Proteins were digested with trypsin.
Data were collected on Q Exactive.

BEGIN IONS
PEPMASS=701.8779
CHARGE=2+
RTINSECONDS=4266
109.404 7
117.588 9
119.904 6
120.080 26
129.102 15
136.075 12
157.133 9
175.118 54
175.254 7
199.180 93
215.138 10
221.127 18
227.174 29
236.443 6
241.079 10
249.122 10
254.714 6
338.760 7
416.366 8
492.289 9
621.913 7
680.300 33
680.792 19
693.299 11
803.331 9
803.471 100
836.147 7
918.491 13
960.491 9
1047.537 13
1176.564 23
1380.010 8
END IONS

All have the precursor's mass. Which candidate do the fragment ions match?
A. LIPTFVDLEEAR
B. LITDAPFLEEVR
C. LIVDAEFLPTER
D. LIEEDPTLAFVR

Choice D, LIEEDPTLAFVR. b and y ions matched in the spectrum: 2 for A, 2 for B, 2 for C and 6 for D.

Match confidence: confident, 99%
Fragment assignments: {"120.080": "immonium F", "175.118": "y1+", "199.180": "a2+", "215.138": "internal TL", "227.174": "b2+", "492.289": "y4+", "803.471": "y7+", "918.491": "y8+", "1047.537": "y9+"}